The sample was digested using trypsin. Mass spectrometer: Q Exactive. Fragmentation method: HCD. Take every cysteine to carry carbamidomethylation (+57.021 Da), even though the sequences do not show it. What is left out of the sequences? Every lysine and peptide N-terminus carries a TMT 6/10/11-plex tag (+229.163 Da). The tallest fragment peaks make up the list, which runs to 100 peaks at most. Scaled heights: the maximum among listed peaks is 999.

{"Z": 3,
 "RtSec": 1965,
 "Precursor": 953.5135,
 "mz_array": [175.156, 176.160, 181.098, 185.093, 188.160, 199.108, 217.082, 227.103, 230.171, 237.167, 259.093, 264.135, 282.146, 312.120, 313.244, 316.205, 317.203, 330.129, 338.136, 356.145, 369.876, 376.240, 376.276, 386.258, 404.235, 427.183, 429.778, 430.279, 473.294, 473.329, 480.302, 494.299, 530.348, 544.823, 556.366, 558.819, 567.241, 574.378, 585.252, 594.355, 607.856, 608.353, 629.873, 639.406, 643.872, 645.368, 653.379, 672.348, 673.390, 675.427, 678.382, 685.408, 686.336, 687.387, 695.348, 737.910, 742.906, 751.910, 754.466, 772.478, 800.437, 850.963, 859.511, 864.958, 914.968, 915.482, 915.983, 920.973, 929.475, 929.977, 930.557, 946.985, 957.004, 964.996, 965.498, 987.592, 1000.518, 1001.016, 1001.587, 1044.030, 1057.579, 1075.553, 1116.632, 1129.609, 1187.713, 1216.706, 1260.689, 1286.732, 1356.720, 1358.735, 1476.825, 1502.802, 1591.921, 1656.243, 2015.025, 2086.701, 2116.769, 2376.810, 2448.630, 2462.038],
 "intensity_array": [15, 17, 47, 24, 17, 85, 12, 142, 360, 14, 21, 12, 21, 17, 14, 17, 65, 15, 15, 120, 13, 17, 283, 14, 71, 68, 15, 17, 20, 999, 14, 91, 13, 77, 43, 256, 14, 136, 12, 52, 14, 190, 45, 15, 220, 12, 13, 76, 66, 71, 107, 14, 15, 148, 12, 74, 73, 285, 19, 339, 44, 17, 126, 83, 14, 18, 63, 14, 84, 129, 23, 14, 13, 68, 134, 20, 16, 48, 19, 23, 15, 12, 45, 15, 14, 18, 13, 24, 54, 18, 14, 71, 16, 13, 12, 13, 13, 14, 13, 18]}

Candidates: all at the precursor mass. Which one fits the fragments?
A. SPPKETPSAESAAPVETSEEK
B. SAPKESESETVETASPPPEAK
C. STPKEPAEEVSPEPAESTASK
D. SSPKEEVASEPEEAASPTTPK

Answer: D

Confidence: 99%
Annotated peaks: y2 at 473.329, intact tag at 230.171, y5 at 772.478, b10²⁺ at 751.910, y1 at 376.276, b6²⁺ at 558.819, b8²⁺ at 643.872, b7²⁺ at 608.353, b9²⁺ at 687.387, int. EP at 227.103, y3 at 574.378, b14²⁺+i at 965.498, b13²⁺+i at 929.977, y6 at 859.511, int. EPE at 356.145, b9-H2O²⁺ at 678.382, b5²⁺ at 494.299, int. PT at 199.108, b13²⁺ at 929.475, b12²⁺ at 864.958, b10-H2O²⁺ at 742.906, y4 at 675.427, b10 at 1502.802, b2 at 404.235, b14²⁺ at 964.996, int. PEEA at 427.183, b1 at 317.203, y11 at 1356.720, int. PT-H2O at 181.098, b6 at 1116.632, b11²⁺ at 800.437, y3-H2O at 556.366, b8 at 1286.732, int. SP at 185.093, y7 at 930.557, b16²⁺ at 1044.030, int. EE at 259.093, b5 at 987.592, a3 at 473.294, y8 at 1001.587, y5-H2O at 754.466, int. EEA-H2O at 312.120, a2 at 376.240, b15²⁺ at 1000.518, int. EPE-H2O at 338.136, int. EEA at 330.129, b4²⁺ at 429.778, b13-NH3²⁺ at 920.973, y2²⁺ at 237.167, int. SE at 217.082, int. PEEAAS at 585.252